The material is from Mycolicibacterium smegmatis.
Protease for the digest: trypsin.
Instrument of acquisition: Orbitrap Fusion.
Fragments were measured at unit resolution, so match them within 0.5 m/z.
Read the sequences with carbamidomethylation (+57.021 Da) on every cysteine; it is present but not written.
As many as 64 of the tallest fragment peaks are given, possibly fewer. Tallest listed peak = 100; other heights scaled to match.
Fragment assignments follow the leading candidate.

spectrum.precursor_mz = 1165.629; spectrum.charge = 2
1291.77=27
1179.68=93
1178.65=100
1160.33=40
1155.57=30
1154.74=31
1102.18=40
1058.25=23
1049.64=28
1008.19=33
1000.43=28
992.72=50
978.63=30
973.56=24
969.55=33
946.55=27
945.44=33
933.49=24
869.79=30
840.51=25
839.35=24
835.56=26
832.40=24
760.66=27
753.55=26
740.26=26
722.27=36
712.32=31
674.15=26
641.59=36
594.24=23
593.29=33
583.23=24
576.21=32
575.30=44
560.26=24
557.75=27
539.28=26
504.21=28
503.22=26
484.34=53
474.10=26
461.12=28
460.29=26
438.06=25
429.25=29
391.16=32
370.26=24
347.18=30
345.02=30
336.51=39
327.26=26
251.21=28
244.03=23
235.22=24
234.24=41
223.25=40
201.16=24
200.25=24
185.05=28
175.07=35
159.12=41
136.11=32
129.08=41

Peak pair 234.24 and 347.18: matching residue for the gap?
The residue mass of leucine or isoleucine (L/I) is 113.08, which matches the gap of 112.94.

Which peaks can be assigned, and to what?
129.08: y1-H2O | 175.07: a2 | 185.05: b2-H2O | 234.24: y2 | 347.18: y3 | 484.34: y4 | 504.21: b5-H2O | 575.30: b6-H2O | 583.23: y5 | 593.29: b6 | 712.32: a7 | 722.27: b7-H2O | 740.26: b7 | 753.55: y7 | 839.35: b8 | 869.79: y16++ | 933.49: y18++ | 992.72: b19++ | 1178.65: y11 | 1179.68: y11 M+1 | 1291.77: y12

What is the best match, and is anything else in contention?
TTDFGAFVSLLPGRDGLVHISK [0.99]

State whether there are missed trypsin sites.
Missed sites: 1, after R14.

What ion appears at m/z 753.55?
m/z 753.55 is labelled y7, which refers to the last 7 residues (GLVHISK), charge 1+.

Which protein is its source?
Polyribonucleotide nucleotidyltransferase (pnp, A0QVQ5), residues 673 to 694.